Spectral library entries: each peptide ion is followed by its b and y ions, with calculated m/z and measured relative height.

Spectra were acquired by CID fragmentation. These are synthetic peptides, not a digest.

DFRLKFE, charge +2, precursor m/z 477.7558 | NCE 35
148.0604 [20] "y1" | 263.1026 [5] "b2" | 266.6476 [1] "b4²⁺" | 295.1288 [124] "y2" | 330.6950 [2] "b5²⁺" | 346.7081 [73] "y5²⁺" | 404.2292 [160] "b6²⁺" | 419.2037 [27] "b3"
420.2423 [999] "y6²⁺" | 423.2238 [17] "y3" | 532.2878 [18] "b4" | 536.3079 [16] "y4" | 660.3828 [205] "b5" | 692.4090 [29] "y5" | 807.4512 [25] "b6" | 839.4774 [1] "y6"

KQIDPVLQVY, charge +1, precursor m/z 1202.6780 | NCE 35
370.2449 [16] "b3" | 409.2082 [18] "y3" | 485.2718 [131] "b4" | 522.2922 [26] "y4" | 582.3246 [7] "b5" | 621.3607 [4] "y5" | 681.3930 [179] "b6" | 718.4134 [565] "y6"
794.4771 [334] "b7" | 833.4404 [29] "y7" | 922.5356 [323] "b8" | 946.5244 [9] "y8" | 1021.6041 [999] "b9" | 1074.5830 [29] "y9"

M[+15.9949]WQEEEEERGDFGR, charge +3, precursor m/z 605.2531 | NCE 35
175.1190 [14] "y1" | 232.1404 [3] "y2" | 247.6215 [1] "y4²⁺" | 276.1323 [4] "y5²⁺" | 334.1220 [129] "b2" | 354.1828 [51] "y6²⁺" | 379.2088 [170] "y3" | 418.7041 [136] "y7²⁺"
462.1806 [87] "b3" | 483.2254 [76] "y8²⁺" | 494.2358 [11] "y4" | 547.7467 [175] "y9²⁺" | 551.2573 [54] "y5" | 591.2231 [63] "b4" | 612.2680 [80] "y10²⁺" | 632.2510 [17] "b9²⁺"
676.7893 [672] "y11²⁺" | 707.3583 [8] "y6" | 718.2751 [78] "b11²⁺" | 720.2657 [19] "b5" | 740.8186 [999] "y12²⁺" | 791.8094 [5] "b12²⁺" | 820.3201 [9] "b13²⁺" | 833.8582 [206] "y13²⁺"
836.4009 [14] "y7" | 849.3083 [14] "b6" | 965.4435 [4] "y8" | 978.3510 [15] "b7" | 1107.3936 [4] "b8" | 1223.5287 [1] "y10"

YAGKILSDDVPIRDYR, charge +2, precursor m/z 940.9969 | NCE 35
292.1292 [3] "b3" | 338.1823 [444] "y2" | 420.2242 [20] "b4" | 453.2092 [27] "y3" | 482.2427 [8] "b9²⁺" | 517.2749 [6] "y8²⁺" | 533.3082 [59] "b5" | 580.3033 [1] "b11²⁺"
609.3104 [8] "y4" | 618.3044 [15] "y10²⁺" | 636.8453 [2] "b12²⁺" | 646.3923 [57] "b6" | 674.8464 [4] "y11²⁺" | 722.3944 [6] "y5" | 731.3884 [17] "y12²⁺" | 733.4243 [18] "b7"
772.4094 [5] "b14²⁺" | 795.4359 [13] "y13²⁺" | 819.4471 [105] "y6" | 823.9467 [63] "y14²⁺" | 848.4512 [191] "b8" | 859.4652 [21] "y15²⁺" | 918.5156 [474] "y7" | 963.4782 [205] "b9"
1033.5425 [296] "y8" | 1062.5466 [50] "b10" | 1148.5695 [12] "y9" | 1159.5994 [4] "b11" | 1235.6014 [27] "y10" | 1272.6835 [7] "b12" | 1348.6855 [18] "y11" | 1428.7845 [31] "b13"
1461.7697 [7] "y12" | 1543.8115 [999] "b14" | 1646.8860 [1] "y14" | 1706.8748 [28] "b15"

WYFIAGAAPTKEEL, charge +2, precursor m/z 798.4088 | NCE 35
261.1445 [12] "y2" | 350.1499 [68] "b2" | 390.1871 [11] "y3" | 429.7320 [3] "y8²⁺" | 458.2427 [2] "y9²⁺" | 493.7613 [2] "y10²⁺" | 497.2183 [137] "b3" | 518.2820 [51] "y4"
550.3033 [3] "y11²⁺" | 603.8190 [10] "b11²⁺" | 610.3024 [62] "b4" | 619.3297 [18] "y5" | 668.3402 [110] "b12²⁺" | 681.3395 [137] "b5" | 705.3692 [6] "y13²⁺" | 716.3825 [555] "y6"
732.8615 [999] "b13²⁺" | 738.3610 [49] "b6" | 787.4196 [190] "y7" | 809.3981 [108] "b7" | 858.4567 [61] "y8" | 880.4352 [421] "b8" | 915.4782 [346] "y9" | 977.4880 [13] "b9"
986.5153 [253] "y10" | 1078.5356 [38] "b10" | 1099.5994 [92] "y11" | 1206.6306 [82] "b11" | 1246.6677 [152] "y12" | 1335.6732 [177] "b12" | 1409.7311 [6] "y13" | 1464.7158 [30] "b13"

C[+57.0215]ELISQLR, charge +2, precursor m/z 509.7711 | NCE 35
175.1190 [36] "y1" | 288.2030 [112] "y2" | 290.0805 [451] "b2" | 308.6925 [4] "y5²⁺" | 365.2345 [24] "y6²⁺" | 403.1646 [884] "b3" | 416.2616 [117] "y3" | 503.2936 [999] "y4"
516.2487 [46] "b4" | 603.2807 [32] "b5" | 616.3777 [729] "y5" | 729.4617 [758] "y6" | 731.3392 [44] "b6" | 844.4233 [37] "b7" | 858.5043 [24] "y7"

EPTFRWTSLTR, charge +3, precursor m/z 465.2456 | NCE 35
175.1190 [13] "y1" | 195.1290 [18] "y3²⁺" | 227.1026 [8] "b2" | 238.6450 [123] "y4²⁺" | 276.1666 [131] "y2" | 289.1689 [109] "y5²⁺" | 316.1635 [2] "b5²⁺" | 328.1503 [1] "b3"
382.2085 [50] "y6²⁺" | 389.2507 [202] "y3" | 409.2032 [3] "b6²⁺" | 460.2591 [241] "y7²⁺" | 476.2827 [999] "y4" | 503.2431 [3] "b8²⁺" | 533.7933 [232] "y8²⁺" | 559.7851 [27] "b9²⁺"
577.3304 [601] "y5" | 584.3171 [228] "y9²⁺" | 631.3198 [3] "b5" | 632.8435 [3] "y10²⁺" | 763.4097 [39] "y6" | 817.3992 [4] "b6"

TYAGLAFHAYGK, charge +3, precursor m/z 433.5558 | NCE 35
147.1128 [3] "y1" | 204.1343 [4] "y2" | 265.1183 [196] "b2" | 336.1554 [34] "b3" | 361.6847 [7] "y6²⁺" | 367.1976 [5] "y3" | 393.1768 [3] "b4" | 438.2347 [5] "y4"
453.7452 [10] "y8²⁺" | 482.2560 [116] "y9²⁺" | 506.2609 [3] "b5" | 517.7745 [999] "y10²⁺" | 548.2665 [1] "b10²⁺" | 575.2936 [7] "y5" | 576.7773 [3] "b11²⁺" | 577.2980 [3] "b6"
599.3062 [73] "y11²⁺" | 722.3621 [11] "y6" | 724.3665 [2] "b7" | 793.3992 [8] "y7" | 906.4832 [1] "y8" | 932.4625 [1] "b9" | 963.5047 [1] "y9"